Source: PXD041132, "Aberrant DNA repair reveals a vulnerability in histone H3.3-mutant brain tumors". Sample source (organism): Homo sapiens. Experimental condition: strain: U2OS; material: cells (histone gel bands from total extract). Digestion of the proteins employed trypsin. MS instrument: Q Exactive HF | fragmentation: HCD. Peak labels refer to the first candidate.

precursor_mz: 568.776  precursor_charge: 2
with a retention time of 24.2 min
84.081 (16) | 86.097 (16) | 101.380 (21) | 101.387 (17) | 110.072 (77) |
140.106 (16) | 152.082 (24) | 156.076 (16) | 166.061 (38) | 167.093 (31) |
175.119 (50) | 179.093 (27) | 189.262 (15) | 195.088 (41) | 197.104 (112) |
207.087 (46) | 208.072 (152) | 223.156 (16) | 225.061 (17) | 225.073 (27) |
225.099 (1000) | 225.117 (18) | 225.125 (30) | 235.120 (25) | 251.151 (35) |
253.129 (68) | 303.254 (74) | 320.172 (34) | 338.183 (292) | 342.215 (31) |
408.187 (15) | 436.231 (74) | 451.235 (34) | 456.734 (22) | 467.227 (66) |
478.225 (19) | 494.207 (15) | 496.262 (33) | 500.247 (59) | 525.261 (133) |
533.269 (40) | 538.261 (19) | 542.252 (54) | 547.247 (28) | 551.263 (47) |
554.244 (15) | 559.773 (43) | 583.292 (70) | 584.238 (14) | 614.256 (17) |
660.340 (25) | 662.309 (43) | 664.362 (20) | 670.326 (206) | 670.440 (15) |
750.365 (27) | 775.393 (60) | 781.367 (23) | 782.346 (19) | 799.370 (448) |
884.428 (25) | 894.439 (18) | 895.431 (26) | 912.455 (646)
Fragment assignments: 225.099: b2, 912.455: y8, 799.370: y7, 338.183: b3, 670.326: y6, 525.261: y9(2+), 197.104: a2, 110.072: imm(H), 583.292: y5, 253.129: y2, 467.227: b4, 207.087: b2-18, 559.773: precursor-18(2+), 251.151: int. HL, 320.172: b3-18, 496.262: y4, 895.431: y8-17, 884.428: b8, 235.120: y2-18, 781.367: y7-18, 456.734: y8(2+), 782.346: y7-17, 894.439: y8-18, 223.156: int. HL-28, 156.076: y1, 86.097: imm(L/I)
Proposed sequence: SHLESSSRPH
Reliability: secure, 99%
PTMs: none; Elemental formula: C46H73N17O17; Theoretical neutral mass: 1135.5370 Da; Explained intensity: 73%; Cleavages seen: 8 of 9; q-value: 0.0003; Protein's organism: Homo sapiens